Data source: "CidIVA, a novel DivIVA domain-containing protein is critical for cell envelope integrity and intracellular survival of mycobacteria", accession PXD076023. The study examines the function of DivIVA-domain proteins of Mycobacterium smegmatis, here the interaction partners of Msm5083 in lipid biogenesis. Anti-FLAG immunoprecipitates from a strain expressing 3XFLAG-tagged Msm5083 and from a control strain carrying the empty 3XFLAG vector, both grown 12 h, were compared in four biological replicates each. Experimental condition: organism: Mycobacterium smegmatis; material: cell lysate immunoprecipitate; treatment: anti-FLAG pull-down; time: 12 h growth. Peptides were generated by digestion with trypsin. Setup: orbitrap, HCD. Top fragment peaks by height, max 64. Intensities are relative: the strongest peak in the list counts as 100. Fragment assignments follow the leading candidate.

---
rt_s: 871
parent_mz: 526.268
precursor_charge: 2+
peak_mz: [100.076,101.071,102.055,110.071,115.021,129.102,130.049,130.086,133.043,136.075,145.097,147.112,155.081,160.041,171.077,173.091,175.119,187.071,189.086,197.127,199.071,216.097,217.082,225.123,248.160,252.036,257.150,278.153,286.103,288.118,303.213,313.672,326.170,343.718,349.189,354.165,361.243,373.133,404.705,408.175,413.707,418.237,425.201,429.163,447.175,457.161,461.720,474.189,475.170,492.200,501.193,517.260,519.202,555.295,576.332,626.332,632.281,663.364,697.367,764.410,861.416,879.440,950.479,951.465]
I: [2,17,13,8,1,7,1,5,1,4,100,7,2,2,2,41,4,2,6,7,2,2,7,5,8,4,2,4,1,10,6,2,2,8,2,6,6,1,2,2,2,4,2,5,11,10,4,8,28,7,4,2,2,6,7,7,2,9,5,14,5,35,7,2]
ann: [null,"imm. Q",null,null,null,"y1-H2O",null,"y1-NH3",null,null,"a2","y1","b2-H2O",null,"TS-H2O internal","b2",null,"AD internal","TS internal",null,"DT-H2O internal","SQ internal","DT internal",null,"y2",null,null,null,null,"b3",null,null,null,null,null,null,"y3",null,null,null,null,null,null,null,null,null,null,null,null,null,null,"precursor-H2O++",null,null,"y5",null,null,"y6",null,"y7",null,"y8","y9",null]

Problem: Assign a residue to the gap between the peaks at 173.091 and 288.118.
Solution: The residue mass of aspartate (D) is 115.027, which matches the gap of 115.027.

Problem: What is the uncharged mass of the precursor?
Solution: 1050.521 Da, i.e. (m/z − 1.00728) × 2.

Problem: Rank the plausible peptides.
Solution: TADTSSQLTK
Match confidence: 0.99
Next best: none in contention

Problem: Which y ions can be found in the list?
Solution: y1, y2, y3, y5, y6, y7, y8 and y9.

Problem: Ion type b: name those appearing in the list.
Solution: b2 and b3.